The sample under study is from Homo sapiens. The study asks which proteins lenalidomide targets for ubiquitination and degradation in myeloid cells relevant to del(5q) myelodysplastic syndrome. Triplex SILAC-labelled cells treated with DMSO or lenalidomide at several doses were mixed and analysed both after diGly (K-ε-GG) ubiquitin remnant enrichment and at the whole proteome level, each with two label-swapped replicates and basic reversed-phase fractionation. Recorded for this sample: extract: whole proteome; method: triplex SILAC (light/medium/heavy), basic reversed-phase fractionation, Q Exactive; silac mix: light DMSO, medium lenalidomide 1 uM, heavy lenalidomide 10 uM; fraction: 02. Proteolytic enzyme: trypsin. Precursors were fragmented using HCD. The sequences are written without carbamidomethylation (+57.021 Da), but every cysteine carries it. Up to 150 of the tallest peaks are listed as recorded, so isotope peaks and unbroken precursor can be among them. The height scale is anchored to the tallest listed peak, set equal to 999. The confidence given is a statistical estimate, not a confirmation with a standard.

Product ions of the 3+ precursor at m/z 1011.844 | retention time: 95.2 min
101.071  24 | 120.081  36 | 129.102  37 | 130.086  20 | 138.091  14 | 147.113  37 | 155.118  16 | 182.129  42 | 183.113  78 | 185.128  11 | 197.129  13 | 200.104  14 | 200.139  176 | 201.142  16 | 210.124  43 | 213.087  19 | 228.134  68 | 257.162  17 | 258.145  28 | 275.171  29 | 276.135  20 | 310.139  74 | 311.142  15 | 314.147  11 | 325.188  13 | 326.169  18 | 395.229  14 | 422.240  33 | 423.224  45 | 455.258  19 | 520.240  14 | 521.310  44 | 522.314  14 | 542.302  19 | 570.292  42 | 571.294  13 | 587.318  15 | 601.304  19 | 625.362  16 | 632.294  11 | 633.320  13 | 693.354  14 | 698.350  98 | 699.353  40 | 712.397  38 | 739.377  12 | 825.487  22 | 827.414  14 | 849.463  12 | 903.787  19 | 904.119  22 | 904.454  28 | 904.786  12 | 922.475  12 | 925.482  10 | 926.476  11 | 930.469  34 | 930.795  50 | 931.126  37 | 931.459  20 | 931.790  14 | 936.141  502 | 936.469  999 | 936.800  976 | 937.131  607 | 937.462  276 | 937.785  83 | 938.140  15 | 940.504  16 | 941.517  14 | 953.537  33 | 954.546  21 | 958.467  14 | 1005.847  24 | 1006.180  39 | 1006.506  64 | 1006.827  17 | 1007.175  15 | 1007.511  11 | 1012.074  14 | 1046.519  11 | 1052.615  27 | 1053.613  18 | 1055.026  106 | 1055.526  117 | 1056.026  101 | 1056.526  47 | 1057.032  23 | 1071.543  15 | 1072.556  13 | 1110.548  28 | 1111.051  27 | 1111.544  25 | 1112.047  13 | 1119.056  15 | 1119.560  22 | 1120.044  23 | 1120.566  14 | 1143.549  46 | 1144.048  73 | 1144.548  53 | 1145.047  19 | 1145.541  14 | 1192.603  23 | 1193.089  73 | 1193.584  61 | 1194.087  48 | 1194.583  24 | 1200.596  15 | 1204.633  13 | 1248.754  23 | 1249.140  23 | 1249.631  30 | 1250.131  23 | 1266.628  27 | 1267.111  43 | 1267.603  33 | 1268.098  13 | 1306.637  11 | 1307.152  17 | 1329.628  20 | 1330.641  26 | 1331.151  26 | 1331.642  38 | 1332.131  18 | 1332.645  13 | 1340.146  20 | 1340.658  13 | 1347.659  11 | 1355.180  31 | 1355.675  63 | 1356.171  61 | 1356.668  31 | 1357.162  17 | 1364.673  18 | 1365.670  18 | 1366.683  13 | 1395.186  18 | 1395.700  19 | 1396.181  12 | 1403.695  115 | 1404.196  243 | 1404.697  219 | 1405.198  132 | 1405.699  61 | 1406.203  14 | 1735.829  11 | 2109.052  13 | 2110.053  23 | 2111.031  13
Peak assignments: 147.113 y1+ +K; 275.171 y2+ +Q; 138.091 y2++; 521.310 y4+ +VF; 693.354 y6+ +GD; 849.463 y7+ +R; 1204.633 y10+ +QNL; 1364.673 y11+ +C; 739.377 y12++ +I; 1735.829 y14+ +EE; 2109.052 y17+ +PYI; 1055.026 y17++; 1119.056 y18++ +Q; 1192.603 y19++ +F; 1249.140 y20++ +L; 1355.180 y22++ +PD; 903.787 y22+++; 1403.695 y23++ +P; 936.141 y23+++; 228.134 b2+ +QV; 325.188 b3+ +P; 422.240 b4+ +P; 925.482 b8+; 1306.637 b22++; 129.102 y1-H2O+; 130.086 y1-NH3+; 257.162 y2-H2O+; 258.145 y2-NH3+; 1347.659 y11-NH3+; 1046.519 y17-NH3++; 1110.548 y18-NH3++; 1395.186 y23-NH3++; 210.124 b2-H2O+; 520.240 b5-NH3+; 633.320 b6-NH3+; 101.071 a1+; 200.139 a2+; 1005.847 precursor-H2O+++; 310.139 internal-PPD; 326.169 internal-PDL; 423.224 internal-PPDL; 570.292 internal-PPDLF; 632.294 internal-PYIEE; 698.350 internal-PPDLFQ; 120.081 imm(F); 201.142 a2+ 13C; 311.142 internal-PPD 13C; 522.314 y4+ 13C; 571.294 internal-PPDLF 13C; 699.353 internal-PPDLFQ 13C; 904.119 y22+++ 13C; 904.454 y22+++ 13C2; 904.786 y22+++ 13C3; 936.469 y23+++ 13C; 936.800 y23+++ 13C2; 937.131 y23+++ 13C3; 1006.180 precursor-H2O+++ 13C; 1006.506 precursor-H2O+++ 13C2; 1055.526 y17++ 13C; 1056.026 y17++ 13C2; 1056.526 y17++ 13C3; 1111.051 y18-NH3++ 13C; 1111.544 y18-NH3++ 13C2; 1112.047 y18-NH3++ 13C3; 1119.560 y18++ 13C; 1249.631 y20++ 13C; 1250.131 y20++ 13C2; 1355.675 y22++ 13C; 1356.171 y22++ 13C2; 1356.668 y22++ 13C3; 1365.670 y11+ 13C; 1366.683 y11+ 13C2; 1404.196 y23++ 13C; 1404.697 y23++ 13C2; 1405.198 y23++ 13C3; 2110.053 y17+ 13C
Putative peptide: QVPPDLFQPYIEEICQNLRGDVFQK [0.99]
PTMs: only the fixed ones; Share of listed intensity explained: 74%; Bond coverage: 17 of 24; Source protein: Beta-adrenergic receptor kinase 1 (GRK2, P25098); Location: 140-164; Organism: Homo sapiens; Neutral mass: 3032.510 Da